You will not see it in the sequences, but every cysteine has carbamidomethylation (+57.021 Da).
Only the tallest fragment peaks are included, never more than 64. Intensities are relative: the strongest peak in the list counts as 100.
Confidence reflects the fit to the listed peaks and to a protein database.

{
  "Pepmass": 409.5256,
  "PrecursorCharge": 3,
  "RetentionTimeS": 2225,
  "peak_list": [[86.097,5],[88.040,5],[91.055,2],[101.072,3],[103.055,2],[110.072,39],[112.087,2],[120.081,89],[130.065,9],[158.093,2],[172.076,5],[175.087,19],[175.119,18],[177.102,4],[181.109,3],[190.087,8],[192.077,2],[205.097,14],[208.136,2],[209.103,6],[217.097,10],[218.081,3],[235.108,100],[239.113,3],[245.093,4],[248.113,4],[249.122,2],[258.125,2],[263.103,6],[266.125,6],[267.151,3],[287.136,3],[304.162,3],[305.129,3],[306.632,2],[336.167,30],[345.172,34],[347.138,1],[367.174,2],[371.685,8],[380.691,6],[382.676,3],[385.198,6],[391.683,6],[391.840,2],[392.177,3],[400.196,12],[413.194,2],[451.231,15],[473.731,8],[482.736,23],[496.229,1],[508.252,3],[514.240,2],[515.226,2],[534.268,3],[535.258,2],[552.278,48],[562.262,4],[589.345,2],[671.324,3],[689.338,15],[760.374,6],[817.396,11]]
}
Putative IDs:
  DFFGAHTFER | 0.99
PTMs: none
Observed mass: 1225.555 Da
Matched peaks: 88.040: a1, 110.072: imm H, 112.087: imm R-NH3, 120.081: imm F, 158.093: y1-NH3, 175.119: y1, 177.102: int(FG-CO), 181.109: int(AH-CO), 205.097: int(FG), 209.103: int(AH), 235.108: a2, 239.113: int(HT), 245.093: b2-H2O, 249.122: int(TF), 263.103: b2, 266.125: int(GAH), 287.136: y2-NH3, 304.162: y2, 336.167: y5-H2O++, 345.172: y5++, 367.174: int(GAHT), 371.685: y6-H2O++, 380.691: y6++, 400.196: y7-H2O++, 413.194: int(FGAH), 451.231: y3, 473.731: y8-H2O++, 482.736: y8++, 515.226: int(HTFE), 534.268: y4-H2O, 552.278: y4, 671.324: y5-H2O, 689.338: y5, 760.374: y6, 817.396: y7

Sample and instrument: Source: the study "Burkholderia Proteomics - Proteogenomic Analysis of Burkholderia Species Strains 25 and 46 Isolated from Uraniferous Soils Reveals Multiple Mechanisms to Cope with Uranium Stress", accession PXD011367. Sample species: Burkholderia sp. H5.7(2011). The digest was prepared with trypsin. Spectra from Q Exactive.